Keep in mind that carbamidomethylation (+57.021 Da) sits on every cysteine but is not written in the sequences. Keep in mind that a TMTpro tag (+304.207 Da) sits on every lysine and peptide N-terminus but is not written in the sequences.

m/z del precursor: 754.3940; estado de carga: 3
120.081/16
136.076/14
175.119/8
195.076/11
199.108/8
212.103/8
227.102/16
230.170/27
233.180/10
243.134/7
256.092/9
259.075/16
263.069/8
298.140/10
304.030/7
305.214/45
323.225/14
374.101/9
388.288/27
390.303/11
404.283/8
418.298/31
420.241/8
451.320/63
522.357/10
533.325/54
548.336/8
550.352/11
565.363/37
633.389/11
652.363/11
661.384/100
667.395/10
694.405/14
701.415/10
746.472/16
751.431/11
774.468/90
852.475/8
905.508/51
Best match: IDQLMIEM[Oxidation]DGTENK
Estimated confidence: almost certain, 98%
Elemental formula: C83[13C]14H163N19[15N]4O33S2
Monoisotopic mass: 2260.1576 Da
Error: +1.1 ppm
Matched intensity: 66%
Stretches of unproven order: I6-D9, G10-T11
Fragment matches: 661.384 b3 | 774.468 b4 | 451.320 y1 | 533.325 b2 | 905.508 b5 | 305.214 whole tag | 565.363 y2 | 418.298 b1 | 746.472 a4 | 694.405 y3 | 390.303 a1 | 633.389 a3 | 263.069 internal-M[Oxidation]D | 852.475 y5 | 548.336 y2-NH3 | 243.134 internal-IE

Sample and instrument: organism=Rattus norvegicus. Sample conditions: strain: Wistar (RjHan:WI), male; material: liver; fraction: 2. Cleavage enzyme: trypsin. Fragmentation by HCD; spectra measured on Q Exactive HF.